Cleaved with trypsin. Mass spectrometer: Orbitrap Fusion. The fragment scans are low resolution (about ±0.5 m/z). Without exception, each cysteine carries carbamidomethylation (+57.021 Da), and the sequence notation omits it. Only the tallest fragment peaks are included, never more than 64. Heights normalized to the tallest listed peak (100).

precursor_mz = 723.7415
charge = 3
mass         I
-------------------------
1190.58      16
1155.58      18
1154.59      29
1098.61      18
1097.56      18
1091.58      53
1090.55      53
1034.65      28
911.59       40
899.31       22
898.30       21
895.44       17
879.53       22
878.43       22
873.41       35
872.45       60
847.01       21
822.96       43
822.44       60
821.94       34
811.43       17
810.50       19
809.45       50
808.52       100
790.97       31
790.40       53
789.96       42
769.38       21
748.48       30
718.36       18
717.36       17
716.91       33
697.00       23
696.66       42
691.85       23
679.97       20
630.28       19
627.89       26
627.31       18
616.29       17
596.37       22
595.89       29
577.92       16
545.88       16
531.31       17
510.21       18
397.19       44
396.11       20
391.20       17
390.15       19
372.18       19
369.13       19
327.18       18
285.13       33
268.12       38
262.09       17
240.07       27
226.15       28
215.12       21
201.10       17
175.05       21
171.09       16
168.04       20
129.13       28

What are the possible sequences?
QGVEIFLEVGPKPILLGM[Oxidation]GR - very strong

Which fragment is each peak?
872.45 → y8
822.44 → y15 2+
268.12 → b3-NH3
873.41 → y8 iso1
285.13 → b3
748.48 → y14 2+
1154.59 → y11
691.85 → y13 2+
878.43 → y16 2+
899.31 → b8-NH3
175.05 → y1
215.12 → y2-NH3
769.38 → b7-H2O
168.04 → b2-H2O
396.11 → b4-H2O
1097.56 → y10
627.31 → y12 2+
510.21 → b5-NH3
1155.58 → y11 iso1
531.31 → y5-H2O
577.92 → y11 2+

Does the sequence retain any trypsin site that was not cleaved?
No missed cleavages.

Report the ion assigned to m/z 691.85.
The peak at m/z 691.85 is assigned to y13 2+, which represents the last 13 residues (EVGPKPILLGMGR), charge 2+.